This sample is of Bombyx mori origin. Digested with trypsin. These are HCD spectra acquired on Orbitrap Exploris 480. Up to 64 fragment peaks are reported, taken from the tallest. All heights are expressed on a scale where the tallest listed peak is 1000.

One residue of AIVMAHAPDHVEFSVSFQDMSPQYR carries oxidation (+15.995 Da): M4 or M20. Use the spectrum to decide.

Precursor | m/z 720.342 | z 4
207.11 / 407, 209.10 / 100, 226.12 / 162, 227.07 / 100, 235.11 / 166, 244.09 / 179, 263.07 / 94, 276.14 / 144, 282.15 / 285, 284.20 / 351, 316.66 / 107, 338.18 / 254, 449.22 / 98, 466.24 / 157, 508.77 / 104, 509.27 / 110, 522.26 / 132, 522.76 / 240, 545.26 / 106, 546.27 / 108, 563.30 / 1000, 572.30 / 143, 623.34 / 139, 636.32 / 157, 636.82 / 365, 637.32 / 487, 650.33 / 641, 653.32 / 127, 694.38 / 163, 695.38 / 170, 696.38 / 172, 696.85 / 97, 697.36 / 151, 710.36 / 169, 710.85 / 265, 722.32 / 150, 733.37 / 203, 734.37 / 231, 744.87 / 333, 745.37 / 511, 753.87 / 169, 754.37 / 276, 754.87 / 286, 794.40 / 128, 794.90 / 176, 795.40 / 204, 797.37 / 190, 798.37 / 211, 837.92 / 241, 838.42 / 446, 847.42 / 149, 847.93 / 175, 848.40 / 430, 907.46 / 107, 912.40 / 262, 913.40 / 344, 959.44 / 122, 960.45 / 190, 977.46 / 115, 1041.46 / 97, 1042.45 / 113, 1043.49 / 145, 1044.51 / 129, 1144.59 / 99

Position of the modification: M20. Written out: AIVMAHAPDHVEFSVSFQDM[Oxidation]SPQYR. Take y6 at 797.37, y20+++ at 798.37 and y7 at 912.40: this evidence fits M20 and not M4.

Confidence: almost certain
Ion assignments: 338.18 (y2); 466.24 (y3); 563.30 (y4); 282.15 (y4++); 650.33 (y5); 797.37 (y6); 912.40 (y7); 798.37 (y20+++); 284.20 (b3); 623.34 (b6); 694.38 (b7); 522.26 (b10++); 636.32 (b12++); 449.22 (y3-NH3); 546.27 (y4-NH3); 316.66 (y5-H2O++); 733.37 (y6-CH4SO); 722.32 (y12-NH3++)